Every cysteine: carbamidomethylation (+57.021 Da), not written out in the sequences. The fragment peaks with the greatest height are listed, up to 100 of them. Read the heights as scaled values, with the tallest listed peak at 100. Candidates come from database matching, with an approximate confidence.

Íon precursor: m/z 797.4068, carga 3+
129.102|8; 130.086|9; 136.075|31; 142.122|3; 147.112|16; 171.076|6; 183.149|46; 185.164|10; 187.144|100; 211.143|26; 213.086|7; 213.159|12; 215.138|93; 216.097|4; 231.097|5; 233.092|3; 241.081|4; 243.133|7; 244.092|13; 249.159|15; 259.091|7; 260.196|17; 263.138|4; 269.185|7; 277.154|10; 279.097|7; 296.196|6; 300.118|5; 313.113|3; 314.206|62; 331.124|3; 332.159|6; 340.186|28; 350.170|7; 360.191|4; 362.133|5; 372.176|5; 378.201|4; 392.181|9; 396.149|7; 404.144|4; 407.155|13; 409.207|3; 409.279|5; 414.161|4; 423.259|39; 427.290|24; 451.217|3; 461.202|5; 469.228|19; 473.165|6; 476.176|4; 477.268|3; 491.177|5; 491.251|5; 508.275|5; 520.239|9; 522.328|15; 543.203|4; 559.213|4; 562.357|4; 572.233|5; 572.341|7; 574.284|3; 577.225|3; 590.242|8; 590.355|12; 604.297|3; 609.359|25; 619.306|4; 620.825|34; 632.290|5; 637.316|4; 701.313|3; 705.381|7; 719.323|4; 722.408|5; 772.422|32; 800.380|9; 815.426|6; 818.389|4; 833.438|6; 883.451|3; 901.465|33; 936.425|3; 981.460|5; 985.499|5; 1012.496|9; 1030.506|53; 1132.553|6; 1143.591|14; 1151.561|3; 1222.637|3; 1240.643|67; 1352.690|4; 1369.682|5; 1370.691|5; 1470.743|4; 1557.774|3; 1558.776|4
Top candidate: TLVLYDQSTEPLEEYSVYLK (99%)
Modifications: none; Formula: C110H168N22O37; Calculated mass: 2389.1941 Da; Explained intensity: 87%; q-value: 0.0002; Organism: Saccharomyces cerevisiae; Measured neutral mass: 2389.199 Da; Residues whose order the peaks leave open: T1-L2
Marked peaks: 129.102 [y1-H2O], 130.086 [y1-NH3], 136.075 [imm(Y)], 147.112 [y1], 183.149 [int PL-CO], 185.164 [int LV-CO], 187.144 [a2], 211.143 [int PL], 213.086 [int TE-H2O], 213.159 [int LV], 215.138 [b2], 216.097 [int QS], 231.097 [int TE], 241.081 [int EE-H2O], 243.133 [int LE], 244.092 [int DQ], 249.159 [int LY-CO], 259.091 [int EE], 260.196 [y2], 263.138 [int VY], 277.154 [int LY], 279.097 [int YD], 296.196 [b3-H2O], 313.113 [int DQS-H2O], 314.206 [b3], 331.124 [int DQS], 332.159 [int YSV-H2O], 340.186 [int EPL], 350.170 [int YSV], 372.176 [int LEE], 378.201 [y6-NH3²⁺], 392.181 [int LYD], 407.155 [int YDQ], 409.279 [b4-H2O], 423.259 [y3], 427.290 [b4], 469.228 [int EPLE], 491.251 [int VLYD], 520.239 [int LYDQ], 522.328 [y4], 562.357 [a5], 572.341 [b5-H2O], 590.355 [b5], 609.359 [y5], 620.825 [y10²⁺], 632.290 [int PLEEY], 705.381 [b6], 719.323 [int PLEEYS], 772.422 [y6], 815.426 [b7-H2O], 833.438 [b7], 883.451 [y7-H2O], 901.465 [y7], 1012.496 [y8-H2O], 1030.506 [y8], 1132.553 [b10-H2O], 1143.591 [y9], 1222.637 [y10-H2O], 1240.643 [y10], 1369.682 [y11], 1370.691 [y11 13C], 1470.743 [y12], 1557.774 [y13], 1558.776 [y13 13C]

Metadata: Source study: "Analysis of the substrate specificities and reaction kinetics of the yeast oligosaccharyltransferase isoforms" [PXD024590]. The sample material stems from Saccharomyces cerevisiae. Protease for the digest: trypsin. Fragmentation was carried out by HCD, with Q Exactive as the instrument.